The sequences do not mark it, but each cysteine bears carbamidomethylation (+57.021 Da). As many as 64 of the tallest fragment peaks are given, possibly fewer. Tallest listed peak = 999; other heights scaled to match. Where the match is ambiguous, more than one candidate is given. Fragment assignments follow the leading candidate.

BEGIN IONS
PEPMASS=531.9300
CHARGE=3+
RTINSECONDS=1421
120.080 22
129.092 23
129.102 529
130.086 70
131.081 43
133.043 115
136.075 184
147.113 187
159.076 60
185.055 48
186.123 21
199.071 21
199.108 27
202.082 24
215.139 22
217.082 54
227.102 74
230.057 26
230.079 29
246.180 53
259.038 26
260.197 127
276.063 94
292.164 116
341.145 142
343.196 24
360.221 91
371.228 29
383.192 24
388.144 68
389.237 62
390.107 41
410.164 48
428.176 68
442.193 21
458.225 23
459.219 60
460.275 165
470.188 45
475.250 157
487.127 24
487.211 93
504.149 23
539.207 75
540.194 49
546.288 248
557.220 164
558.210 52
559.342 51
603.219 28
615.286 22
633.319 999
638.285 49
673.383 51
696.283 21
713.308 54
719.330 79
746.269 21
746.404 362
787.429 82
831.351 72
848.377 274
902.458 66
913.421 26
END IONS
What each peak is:
  147.11 y1 +K
  246.18 y2 +V
  360.22 y3 +N
  475.25 y4 +D
  546.29 y5 +A
  633.32 y6 +S
  746.40 y7 +I
  292.16 b2 +YK
  719.33 b6
  848.38 b7 +E
  129.10 y1-18
  130.09 y1-17
  343.20 y3-17
  458.23 y4-17
  831.35 b7-17
  131.08 int(SA-28)
  159.08 int(SA)
  199.07 int(SE-18)
  199.11 int(PE-28)
  202.08 int(NS)
  217.08 int(SE)
  227.10 int(PE)
  341.15 int(PEN)
  388.14 int(SADN)
  428.18 int(PENS)
  557.22 int(PENSE)
  136.08 imm(Y)
First choice: YKPENSEISADNVK (high)
Modifications: none | Elemental formula: C68H108N18O26 | Mass error: -0.0 ppm | Observed mass: 1592.768 Da

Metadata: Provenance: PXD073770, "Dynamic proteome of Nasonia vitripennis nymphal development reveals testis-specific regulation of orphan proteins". Sample: Nasonia vitripennis. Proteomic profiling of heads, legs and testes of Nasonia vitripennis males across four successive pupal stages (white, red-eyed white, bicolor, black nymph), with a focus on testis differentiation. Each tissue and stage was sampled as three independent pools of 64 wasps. Proteolysis was carried out with trypsin. Instrument = Q Exactive HF.